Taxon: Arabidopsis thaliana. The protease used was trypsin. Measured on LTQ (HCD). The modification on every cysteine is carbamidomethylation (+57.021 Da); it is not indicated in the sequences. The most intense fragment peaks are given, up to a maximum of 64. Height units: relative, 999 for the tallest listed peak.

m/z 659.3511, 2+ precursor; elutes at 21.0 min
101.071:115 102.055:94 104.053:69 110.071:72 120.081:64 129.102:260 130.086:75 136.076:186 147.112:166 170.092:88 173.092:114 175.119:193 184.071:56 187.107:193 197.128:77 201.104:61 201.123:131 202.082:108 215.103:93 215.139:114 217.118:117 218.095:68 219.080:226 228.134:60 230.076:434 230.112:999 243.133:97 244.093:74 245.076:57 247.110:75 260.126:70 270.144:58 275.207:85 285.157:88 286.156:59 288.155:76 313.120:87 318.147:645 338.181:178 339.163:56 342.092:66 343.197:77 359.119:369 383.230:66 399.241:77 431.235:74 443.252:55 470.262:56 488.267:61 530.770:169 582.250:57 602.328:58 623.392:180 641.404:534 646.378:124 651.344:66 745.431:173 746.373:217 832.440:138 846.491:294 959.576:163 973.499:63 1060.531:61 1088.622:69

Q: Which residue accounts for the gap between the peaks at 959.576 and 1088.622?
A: Gap: 129.046 | Match: glutamate (E) | Residue mass: 129.043

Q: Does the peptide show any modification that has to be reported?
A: No, nothing to report.

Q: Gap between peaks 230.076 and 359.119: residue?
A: The residue matching the gap of 129.043 is glutamate (E), residue mass 129.043.

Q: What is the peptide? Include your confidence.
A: NDELTVEELKK
Confidence in the match: 99%

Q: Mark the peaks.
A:
* 102.055 = imm(E)
* 129.102 = y1-H2O
* 130.086 = y1-NH3
* 147.112 = y1
* 202.082 = a2
* 230.076 = b2
* 275.207 = y2
* 342.092 = b3-NH3
* 359.119 = b3
* 443.252 = ELTV internal
* 602.328 = y10++
* 646.378 = y5
* 846.491 = y7
* 959.576 = y8
* 1088.622 = y9

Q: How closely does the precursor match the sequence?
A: Theory gives m/z 659.3485; the error is then +4.0 ppm.

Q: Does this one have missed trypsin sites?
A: 1; cleavage was missed after K10.

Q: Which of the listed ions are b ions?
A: b2 and b3.